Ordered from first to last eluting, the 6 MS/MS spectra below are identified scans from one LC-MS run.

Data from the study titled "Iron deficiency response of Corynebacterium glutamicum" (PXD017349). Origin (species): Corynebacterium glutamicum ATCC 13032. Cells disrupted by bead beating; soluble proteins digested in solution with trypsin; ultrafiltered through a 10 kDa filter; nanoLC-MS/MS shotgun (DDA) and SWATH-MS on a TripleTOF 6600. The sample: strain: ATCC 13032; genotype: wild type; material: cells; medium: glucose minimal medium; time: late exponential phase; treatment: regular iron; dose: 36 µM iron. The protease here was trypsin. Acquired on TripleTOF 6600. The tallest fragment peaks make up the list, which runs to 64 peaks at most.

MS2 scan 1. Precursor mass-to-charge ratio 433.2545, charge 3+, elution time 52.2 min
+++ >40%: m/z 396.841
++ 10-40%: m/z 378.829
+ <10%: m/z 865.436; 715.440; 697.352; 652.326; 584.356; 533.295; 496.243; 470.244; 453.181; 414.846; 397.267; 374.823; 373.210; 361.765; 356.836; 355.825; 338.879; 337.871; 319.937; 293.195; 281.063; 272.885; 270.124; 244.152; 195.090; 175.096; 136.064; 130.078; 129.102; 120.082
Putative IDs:
1. SREPLNVELLK [0.90]
Calculated monoisotopic mass: 1296.7402 Da; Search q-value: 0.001; Order not shown by the fragments: S1-P4, V7-K11
What each peak is: 129.10 = y1-H2O | 470.24 = b4 | 584.36 = y5-NH3 | 697.35 = b6 | 715.44 = y6

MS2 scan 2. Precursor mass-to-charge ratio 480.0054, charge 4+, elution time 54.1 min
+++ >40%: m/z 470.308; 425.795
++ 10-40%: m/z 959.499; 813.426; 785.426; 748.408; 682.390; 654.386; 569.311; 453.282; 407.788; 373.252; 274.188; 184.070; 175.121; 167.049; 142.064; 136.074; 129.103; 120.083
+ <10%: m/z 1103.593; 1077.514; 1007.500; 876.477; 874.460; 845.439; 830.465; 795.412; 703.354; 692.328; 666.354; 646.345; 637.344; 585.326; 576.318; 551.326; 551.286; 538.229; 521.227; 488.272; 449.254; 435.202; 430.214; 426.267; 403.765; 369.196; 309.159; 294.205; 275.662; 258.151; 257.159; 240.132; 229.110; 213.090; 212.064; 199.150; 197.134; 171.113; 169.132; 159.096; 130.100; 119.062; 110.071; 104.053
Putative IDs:
1. NNPDRISLMKYDPVVR [0.90]
Calculated monoisotopic mass: 1915.9938 Da; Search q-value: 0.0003; Order not shown by the fragments: N1-M9
What each peak is: 104.05 = M immonium | 136.07 = Y immonium | 175.12 = y1 | 212.06 = b2-NH3 | 257.16 = y2-NH3 | 274.19 = y2 | 373.25 = y3 | 453.28 = y4-NH3 | 470.31 = y4 | 538.23 = int(MKYD) | 585.33 = y5 | 682.39 = int(PDRISL) | 748.41 = y6 | 876.48 = y7 | 1103.59 = y9-NH3

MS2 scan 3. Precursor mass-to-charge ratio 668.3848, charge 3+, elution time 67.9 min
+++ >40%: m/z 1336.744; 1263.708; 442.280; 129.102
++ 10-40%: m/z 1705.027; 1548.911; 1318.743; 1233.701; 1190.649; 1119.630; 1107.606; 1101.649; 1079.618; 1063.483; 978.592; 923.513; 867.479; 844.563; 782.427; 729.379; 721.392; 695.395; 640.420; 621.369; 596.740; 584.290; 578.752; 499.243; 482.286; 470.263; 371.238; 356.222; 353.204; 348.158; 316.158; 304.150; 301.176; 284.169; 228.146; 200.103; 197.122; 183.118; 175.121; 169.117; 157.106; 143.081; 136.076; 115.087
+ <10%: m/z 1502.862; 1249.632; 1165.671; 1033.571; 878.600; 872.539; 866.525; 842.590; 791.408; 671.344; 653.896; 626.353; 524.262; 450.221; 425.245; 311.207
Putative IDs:
1. AAGVGVEIVAGRGPVLDAPVR [0.99]
Calculated monoisotopic mass: 2002.1324 Da; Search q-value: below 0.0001; Order not shown by the fragments: V4-V6, E7-I8, V9-A10, P14-D17, P19-V20
What each peak is: 115.09 = a2 | 143.08 = b2 | 175.12 = y1 | 200.10 = b3 | 371.24 = y3 | 425.25 = y4-NH3 | 442.28 = y4 | 653.90 = y13++ | 866.53 = y8 | 867.48 = b10 | 923.51 = y9 | 1079.62 = y10 | 1119.63 = b13-H2O | 1190.65 = y12-NH3 | 1548.91 = y15

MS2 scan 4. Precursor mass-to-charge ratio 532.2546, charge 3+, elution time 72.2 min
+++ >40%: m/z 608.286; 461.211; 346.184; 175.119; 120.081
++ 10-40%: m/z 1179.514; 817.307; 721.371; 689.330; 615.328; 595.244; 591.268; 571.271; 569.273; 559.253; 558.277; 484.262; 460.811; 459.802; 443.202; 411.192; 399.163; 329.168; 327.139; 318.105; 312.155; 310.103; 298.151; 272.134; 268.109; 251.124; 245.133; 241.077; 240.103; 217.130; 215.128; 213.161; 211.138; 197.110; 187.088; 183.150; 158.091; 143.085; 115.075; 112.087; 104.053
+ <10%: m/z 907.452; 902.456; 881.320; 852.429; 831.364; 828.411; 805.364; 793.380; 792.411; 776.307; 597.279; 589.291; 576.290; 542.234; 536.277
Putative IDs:
1. MLQESVDALFDNGR [0.99]
Calculated monoisotopic mass: 1593.7457 Da; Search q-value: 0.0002; Order not shown by the fragments: M1-L2, Q3-D7, N12-G13
What each peak is: 104.05 = M immonium | 112.09 = R-NH3 immonium | 120.08 = F immonium | 158.09 = y1-NH3 | 175.12 = y1 | 245.13 = b2 | 346.18 = y3 | 443.20 = y4-H2O | 461.21 = y4 | 608.29 = y5 | 721.37 = y6 | 792.41 = y7

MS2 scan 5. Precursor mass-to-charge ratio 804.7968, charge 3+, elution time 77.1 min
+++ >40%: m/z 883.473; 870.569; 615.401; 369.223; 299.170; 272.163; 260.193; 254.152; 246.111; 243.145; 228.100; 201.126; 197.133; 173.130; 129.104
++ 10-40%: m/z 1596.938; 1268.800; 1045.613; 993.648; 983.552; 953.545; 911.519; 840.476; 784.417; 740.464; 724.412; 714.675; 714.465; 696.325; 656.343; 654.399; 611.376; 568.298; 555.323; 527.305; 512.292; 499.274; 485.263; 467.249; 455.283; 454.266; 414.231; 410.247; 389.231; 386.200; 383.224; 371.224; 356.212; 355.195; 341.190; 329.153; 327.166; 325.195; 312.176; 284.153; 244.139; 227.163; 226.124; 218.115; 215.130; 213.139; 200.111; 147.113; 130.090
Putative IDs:
1. SGTVTGLTVAAGEGVNKGVVLLEIK [0.90]
Calculated monoisotopic mass: 2411.3635 Da; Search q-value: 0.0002; Order not shown by the fragments: S1-T3, V4-V9, A10-E13, G14-K17, G18-V19, L21-E23
What each peak is: 129.10 = y1-H2O | 147.11 = y1 | 218.12 = a3 | 228.10 = b3-H2O | 246.11 = b3 | 254.15 = int(TGL-H2O) | 260.19 = y2 | 272.16 = int(TGL) | 299.17 = int(VAAG) | 327.17 = b4-H2O | 371.22 = y3-H2O | 615.40 = y5 | 714.47 = y6 | 870.57 = y8 | 1268.80 = y12 | 1596.94 = y16

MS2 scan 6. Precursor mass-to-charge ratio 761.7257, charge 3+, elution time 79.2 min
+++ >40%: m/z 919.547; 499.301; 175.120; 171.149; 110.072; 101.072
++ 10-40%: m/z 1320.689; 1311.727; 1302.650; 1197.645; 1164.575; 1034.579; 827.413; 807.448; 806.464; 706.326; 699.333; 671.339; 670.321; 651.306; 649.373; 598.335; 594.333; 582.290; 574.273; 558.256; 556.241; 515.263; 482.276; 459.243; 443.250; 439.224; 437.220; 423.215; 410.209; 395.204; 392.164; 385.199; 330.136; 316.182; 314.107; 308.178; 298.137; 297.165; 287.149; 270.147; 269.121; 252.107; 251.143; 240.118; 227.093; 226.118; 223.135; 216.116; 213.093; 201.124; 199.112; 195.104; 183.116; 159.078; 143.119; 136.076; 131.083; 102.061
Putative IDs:
1. VVESNEDSLLYDIGHLPGAVR [0.90]
Calculated monoisotopic mass: 2282.1543 Da; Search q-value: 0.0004; Order not shown by the fragments: V1-L10, G14-L16, P17-V20
What each peak is: 110.07 = H immonium | 136.08 = Y immonium | 171.15 = a2 | 175.12 = y1 | 226.12 = int(PGA) | 482.28 = y5-NH3 | 499.30 = y5 | 806.46 = y8 | 919.55 = y9 | 1034.58 = y10 | 1197.65 = y11